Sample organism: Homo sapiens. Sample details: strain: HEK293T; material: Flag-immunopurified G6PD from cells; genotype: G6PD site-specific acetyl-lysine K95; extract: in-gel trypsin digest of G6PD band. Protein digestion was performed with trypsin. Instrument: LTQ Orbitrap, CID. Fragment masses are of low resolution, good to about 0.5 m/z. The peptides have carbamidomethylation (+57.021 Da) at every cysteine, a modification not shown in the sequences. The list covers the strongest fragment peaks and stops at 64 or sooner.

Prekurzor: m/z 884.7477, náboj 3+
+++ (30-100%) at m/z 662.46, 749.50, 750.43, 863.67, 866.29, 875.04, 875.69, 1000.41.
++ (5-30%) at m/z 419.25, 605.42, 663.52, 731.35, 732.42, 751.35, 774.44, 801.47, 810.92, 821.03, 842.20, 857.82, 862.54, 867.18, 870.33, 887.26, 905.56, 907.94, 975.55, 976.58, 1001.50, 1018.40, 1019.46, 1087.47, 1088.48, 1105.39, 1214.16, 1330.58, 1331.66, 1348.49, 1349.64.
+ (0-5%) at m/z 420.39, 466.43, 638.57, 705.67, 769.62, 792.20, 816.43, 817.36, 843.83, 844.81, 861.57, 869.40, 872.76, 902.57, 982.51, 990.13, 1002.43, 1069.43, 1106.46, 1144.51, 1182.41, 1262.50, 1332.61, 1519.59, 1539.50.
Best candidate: KPGM[+15.9949]FFNPEESELDLTYGN[+0.9840]RYK
Estimated confidence: 0.30
Measured neutral mass: 2651.221 Da
Peak labels: 466.43 [y3] | 801.47 [y6] | 842.20 [y21 3+] | 875.69 [b15 2+] | 902.57 [y7] | 907.94 [y15 2+] | 1214.16 [y20 2+]